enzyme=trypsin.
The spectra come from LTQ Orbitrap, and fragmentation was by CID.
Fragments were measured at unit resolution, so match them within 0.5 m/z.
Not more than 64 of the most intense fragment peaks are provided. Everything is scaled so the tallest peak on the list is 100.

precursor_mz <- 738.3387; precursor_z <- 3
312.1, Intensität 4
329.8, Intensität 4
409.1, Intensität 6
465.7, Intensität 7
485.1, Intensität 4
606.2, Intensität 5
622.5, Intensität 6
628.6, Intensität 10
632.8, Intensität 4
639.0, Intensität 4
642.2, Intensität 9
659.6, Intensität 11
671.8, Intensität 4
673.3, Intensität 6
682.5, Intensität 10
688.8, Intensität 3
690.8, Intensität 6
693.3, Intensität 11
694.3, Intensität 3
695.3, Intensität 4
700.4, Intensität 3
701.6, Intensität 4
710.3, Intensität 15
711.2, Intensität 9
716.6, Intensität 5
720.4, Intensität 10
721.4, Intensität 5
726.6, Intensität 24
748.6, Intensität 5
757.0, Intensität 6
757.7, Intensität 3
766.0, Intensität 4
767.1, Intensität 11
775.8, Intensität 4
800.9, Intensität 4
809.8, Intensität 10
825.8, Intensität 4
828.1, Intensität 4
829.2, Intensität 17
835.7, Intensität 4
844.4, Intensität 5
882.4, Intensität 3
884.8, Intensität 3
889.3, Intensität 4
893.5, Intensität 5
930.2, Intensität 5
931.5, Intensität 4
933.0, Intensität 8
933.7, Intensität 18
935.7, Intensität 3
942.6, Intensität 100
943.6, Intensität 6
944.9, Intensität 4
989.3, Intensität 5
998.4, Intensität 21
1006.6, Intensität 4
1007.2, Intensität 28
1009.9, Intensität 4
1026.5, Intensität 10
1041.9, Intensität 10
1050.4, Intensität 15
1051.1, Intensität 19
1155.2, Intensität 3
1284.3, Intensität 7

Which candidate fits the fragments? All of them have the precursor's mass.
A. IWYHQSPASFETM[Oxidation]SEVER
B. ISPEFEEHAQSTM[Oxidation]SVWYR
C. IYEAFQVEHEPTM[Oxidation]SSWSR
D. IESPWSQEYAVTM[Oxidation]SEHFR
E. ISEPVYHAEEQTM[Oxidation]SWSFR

Choice E (ISEPVYHAEEQTM[Oxidation]SWSFR).

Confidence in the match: 99%
Fragment assignments:
- 682.5: y5+
- 829.2: y6+
- 844.4: y13++
- 942.6: y15++
- 628.6: y15+++
- 1007.2: y16++
- 1050.4: y17++
- 1026.5: b9+
- 642.2: b11++
- 693.3: b12++
- 809.8: b14++
- 312.1: b3-H2O+
- 1041.9: y17-NH3++ or y17-H2O++